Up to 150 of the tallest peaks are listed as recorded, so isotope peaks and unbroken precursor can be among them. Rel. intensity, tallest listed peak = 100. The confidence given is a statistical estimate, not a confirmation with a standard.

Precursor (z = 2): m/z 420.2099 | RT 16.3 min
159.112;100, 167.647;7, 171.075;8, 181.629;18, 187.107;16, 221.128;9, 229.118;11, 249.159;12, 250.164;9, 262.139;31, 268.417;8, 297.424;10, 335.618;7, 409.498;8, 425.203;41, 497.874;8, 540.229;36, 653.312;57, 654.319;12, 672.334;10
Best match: SVIDYDK (0.99)
PTMs: none | Chemical formula: C37H58N8O14 | Mass error: -2.4 ppm | Matched intensity: 73% | Backbone bonds with an ion: 4 of 6 | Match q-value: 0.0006 | Precursor neutral mass: 838.405 Da | Order not fixed by the main ion series: S1-V2, D6-K7
Identified fragments: 262.139 is y2, 425.203 is y3, 540.229 is y4, 653.312 is y5, 187.107 is b2, 159.112 is a2, 229.118 is internal ID, 654.319 is y5 isotope

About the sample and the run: Sample from Saccharomyces cerevisiae. The study asks which proteins, especially retromer cargoes, accumulate in the vacuole when the retromer subunit Vps35 is missing. Vacuoles were isolated from wild-type and vps35 deletion budding yeast grown to stationary phase and compared by label-free proteomics. Experimental condition: strain: BY4741; material: isolated vacuoles; genotype: wild type; time: stationary phase. Digestion was done with trypsin. Instrument used: Orbitrap Eclipse. Fragmentation used: HCD.